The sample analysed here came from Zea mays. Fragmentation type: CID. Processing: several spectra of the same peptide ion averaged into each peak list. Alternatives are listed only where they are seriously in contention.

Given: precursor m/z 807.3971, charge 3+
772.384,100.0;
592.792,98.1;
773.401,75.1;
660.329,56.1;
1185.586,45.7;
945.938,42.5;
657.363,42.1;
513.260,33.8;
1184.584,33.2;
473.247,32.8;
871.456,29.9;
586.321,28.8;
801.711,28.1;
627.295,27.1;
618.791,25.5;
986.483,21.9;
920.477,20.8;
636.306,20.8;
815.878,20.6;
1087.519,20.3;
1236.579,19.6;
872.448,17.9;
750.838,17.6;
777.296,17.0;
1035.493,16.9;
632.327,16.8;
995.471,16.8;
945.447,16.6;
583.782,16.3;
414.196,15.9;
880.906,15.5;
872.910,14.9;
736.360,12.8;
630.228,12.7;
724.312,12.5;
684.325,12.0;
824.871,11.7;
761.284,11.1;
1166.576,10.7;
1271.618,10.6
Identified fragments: 473.247 y4 | 586.321 y5 +L | 657.363 y6 +A | 772.384 y7 +D | 871.456 y8 +V | 986.483 y9 +D | 1087.519 y10 +T | 1184.584 y11 +P | 592.792 y11++ | 1271.618 y12 +S | 636.306 y12++ | 750.838 y14++ +DN | 880.906 y16++ +LF | 414.196 b4 | 513.260 b5 +V | 660.329 b6 +F | 773.401 b7 +L | 920.477 b8 +F | 1035.493 b9 +D | 1236.579 b11 +NS | 1166.576 y11-H2O | 583.782 y11-H2O++ | 627.295 y12-H2O++ | 684.325 y13-H2O++ | 815.878 y15-NH3++ | 945.447 y17-H2O++ | 945.938 y17-NH3++ | 995.471 y18-NH3++ | 632.327 a6 | 801.711 prec-NH3+++ | 872.448 y8 M+1 | 1185.586 y11 M+1
Candidate: LGDQVFLFDNSPTDVDALFLGH
ID confidence: 99%
Mods: none
Molecular formula: C111H162N26O35
Calculated monoisotopic mass: 2419.1696 Da
Matched intensity: 89%
Cleavages seen: 15 of 21
Residues the ladder does not order: L1-Q4, F19-H22